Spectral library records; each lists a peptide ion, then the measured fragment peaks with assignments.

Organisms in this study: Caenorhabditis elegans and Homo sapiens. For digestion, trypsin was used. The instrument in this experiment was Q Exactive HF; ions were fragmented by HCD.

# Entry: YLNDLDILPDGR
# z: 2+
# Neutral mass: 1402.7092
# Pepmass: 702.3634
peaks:
101.0715 <65>
102.0555 <50>
110.0718 <135>
120.0811 <337>
129.1026 <157>
130.0863 <126>
136.0759 <999> [Imm-Y]
141.1022 <48>
143.1180 <45>
147.1129 <175>
155.1178 <42>
159.0912 <66>
169.0972 <50>
171.1128 <43>
171.1496 <107>
173.1285 <49>
175.0867 <155>
175.1194 <232> [y1]
183.1128 <91>
183.1495 <45>
185.1286 <41>
185.1651 <75>
187.1444 <51>
197.1284 <47>
199.1447 <87>
199.1796 <64>
200.1392 <143> [internal-LN-CO]
201.1241 <123> [internal-DL-CO]
202.0831 <52> [internal-ND-CO]
211.1081 <54>
213.0870 <53> [internal-PD]
213.1600 <42>
215.1383 <62>
228.1347 <160> [internal-LN]
229.1167 <84> [internal-DL]
230.0775 <142> [internal-ND]
232.1406 <643> [y2]
237.1240 <79>
242.1500 <87>
249.1600 <792> [a2]
258.1443 <60>
277.1548 <240> [b2]
306.1601 <98>
317.2234 <46>
334.1526 <67>
343.1609 <181> [internal-LND]
391.1972 <74> [b3]
411.2256 <60>
427.1940 <114> [y4-NH3]
444.2209 <436> [y4]
458.1872 <105> [internal-NDLD]
470.2779 <56>
506.2216 <100> [b4]
557.3066 <278> [y5]
574.2847 <42>
664.3273 <58>
670.3905 <343> [y6]
785.4167 <454> [y7]
898.5010 <239> [y8]
916.5291 <45>
917.5343 <58>
1013.5254 <163> [y9]
1110.5415 <62> [y10-NH3]
1127.5687 <341> [y10]
END
Conf.: 99%

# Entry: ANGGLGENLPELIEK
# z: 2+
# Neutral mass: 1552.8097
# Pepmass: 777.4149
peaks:
110.0719 <406>
120.0812 <786>
125.0712 <586>
129.0661 <241>
129.1025 <750> [y1-H2O]
130.0653 <196>
130.0866 <464> [y1-NH3]
136.0759 <641>
147.1129 <875> [y1]
159.0918 <384>
169.0981 <212>
173.0556 <184>
173.1284 <285>
175.0868 <295>
175.1191 <418>
183.1492 <278>
185.1653 <230>
186.0881 <401> [b2]
187.1439 <209>
197.1285 <173>
199.1806 <155>
201.1236 <406>
211.1442 <195>
213.1598 <158>
215.1389 <209>
225.0981 <177> [b3-H2O]
227.1024 <280>
228.1338 <178> [internal-GGL]
229.0932 <198> [internal-NGG]
240.0984 <156>
240.1345 <252>
244.0921 <163>
244.1296 <199>
255.1089 <190>
256.1449 <968>
258.1086 <215>
258.1449 <660> [y2-H2O]
272.1238 <618>
272.1718 <686>
276.1567 <536> [y2]
282.1191 <158> [b4-H2O]
283.1040 <389> [b4-NH3]
284.1392 <730>
300.1298 <164> [b4]
301.1144 <168> [internal-GEN]
340.1873 <374> [internal-LPE]
368.1905 <230>
375.2234 <162>
389.2388 <187> [y3]
401.2144 <211>
413.1825 <208>
476.2705 <161>
502.3244 <191> [y4]
623.3338 <201>
706.8625 <436>
728.4208 <999> [y6]
764.3632 <193>
841.4987 <165> [y7]
880.4344 <175>
955.5483 <225> [y8]
978.4852 <197>
1141.5955 <694> [y10]
1270.5963 <279>
1412.7175 <300>
END
Conf.: 99%

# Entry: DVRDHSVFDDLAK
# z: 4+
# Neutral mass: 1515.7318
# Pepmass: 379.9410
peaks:
110.0717 <780> [Imm-H]
120.0813 <999> [Imm-F]
129.1026 <848> [y1-H2O]
130.0866 <633> [y1-NH3]
136.0760 <334>
138.0668 <83>
141.0664 <78>
141.1027 <74>
143.1181 <357>
147.1131 <761> [y1]
157.1340 <82>
159.0765 <106>
159.1129 <71>
169.1340 <90>
170.1542 <166>
171.1132 <114>
173.1289 <113>
175.1195 <282>
183.1138 <88>
187.1080 <207> [a2]
197.1289 <79>
200.1411 <87> [y2-H2O]
201.1239 <350> [y2-NH3]
202.1070 <75>
218.1503 <681> [y2]
221.1288 <73>
229.1198 <115> [internal-DL]
235.1183 <202>
267.1082 <81>
288.2044 <114>
298.1509 <256>
312.1489 <278> [b5++]
331.2349 <122> [y3]
333.1560 <108>
341.6668 <107>
346.6595 <493> [b6-H2O++]
347.2286 <78>
352.1994 <71>
355.6649 <646> [b6++]
362.1453 <98>
363.2041 <203>
382.1968 <112>
391.2013 <245>
396.1922 <189> [b7-H2O++]
405.1992 <177> [b7++]
417.2112 <137>
417.7218 <71>
418.2214 <236>
426.7277 <131>
427.2270 <290>
435.2719 <104>
460.3142 <68>
478.7308 <97> [b8++]
529.3472 <78>
530.3445 <225>
536.2464 <154> [b9++]
573.3980 <118>
593.7592 <72> [b10++]
623.2912 <115> [b5]
644.3742 <91>
645.3758 <338>
692.3112 <127> [b6-H2O]
710.3241 <135> [b6]
809.3922 <85> [b7]
END
Conf.: 99%

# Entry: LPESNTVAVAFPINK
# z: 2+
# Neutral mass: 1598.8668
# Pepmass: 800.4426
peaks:
110.0717 <258>
120.0812 <999> [Imm-F]
129.1025 <363> [y1-H2O]
130.0866 <231> [y1-NH3]
136.0760 <355>
141.1024 <102>
143.1180 <91>
147.1130 <399> [y1]
167.0812 <76>
169.0971 <97>
169.1332 <155>
173.0923 <77>
173.1281 <92>
175.1193 <382>
183.1129 <111>
183.1494 <363> [a2]
185.0924 <140>
185.1659 <156>
197.1286 <182>
199.1088 <190>
201.0876 <84>
201.1236 <165>
211.1444 <339> [b2]
213.0874 <82>
215.1395 <89>
216.0974 <93>
226.1192 <107>
227.1028 <266>
228.1343 <95>
233.1649 <350>
235.1069 <202>
244.0935 <83>
244.1292 <85> [y2-NH3]
244.1660 <308>
249.1224 <124>
260.1064 <228>
260.1958 <155>
261.1566 <541> [y2]
263.1039 <101>
268.1650 <92>
277.1185 <100>
314.1349 <114> [internal-PES]
315.1292 <90>
325.1887 <162> [internal-PIN]
332.1242 <343>
340.1885 <85> [b3]
423.2115 <88>
445.2049 <100>
461.2175 <121>
471.2929 <743> [y4]
511.2184 <97>
618.3628 <156> [y5]
628.3492 <184>
689.3962 <138> [y6]
707.3496 <82>
754.8342 <99>
791.3990 <109>
859.5035 <194> [y8]
863.4202 <83>
866.3916 <96>
919.4377 <438>
922.4434 <94>
963.4519 <117>
1260.6774 <84>
END
Conf.: 99%

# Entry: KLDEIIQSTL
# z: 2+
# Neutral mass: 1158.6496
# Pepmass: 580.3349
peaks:
84.0451 <161> [Imm-E-H2O]
84.0815 <310> [Imm-K-NH3]
86.0971 <999> [Imm-L/I]
87.0559 <93>
88.0400 <117> [Imm-D]
101.0715 <232> [Imm-Q]
102.0557 <114> [Imm-E]
110.0718 <75>
120.0812 <197>
129.1025 <375>
130.0866 <129>
132.1022 <211> [y1]
136.0759 <152>
143.0815 <70>
143.1179 <49>
147.1131 <239>
161.0924 <86>
171.0774 <76>
175.1191 <81>
184.0722 <142>
185.0560 <94>
185.1285 <78>
187.1446 <56>
189.0871 <170>
195.1130 <57>
198.0875 <131>
199.1085 <54>
199.1805 <67>
202.0827 <148>
213.0518 <56>
213.0863 <58>
215.1395 <105> [y2-H2O]
226.1193 <47>
230.0773 <212>
233.1497 <183> [y2]
242.1501 <90>
253.1762 <61>
256.1656 <84>
260.1969 <126>
284.1607 <150>
313.1126 <61>
327.2027 <69>
339.2037 <64> [b3-H2O]
357.2168 <56> [b3]
358.1627 <140> [internal-LDE]
369.1880 <107>
373.2807 <86>
430.7025 <46>
444.3184 <92>
468.2473 <51> [b4-H2O]
471.2462 <110> [internal-LDEI]
486.2606 <75> [b4]
516.2397 <111>
517.2493 <63>
571.3474 <112> [a5]
599.3423 <334> [b5]
617.2483 <83>
628.4461 <71>
684.4316 <70> [a6]
699.4781 <106>
712.4266 <241> [b6]
828.5287 <51>
840.4793 <65> [b7]
929.5798 <55>
END
Conf.: 99%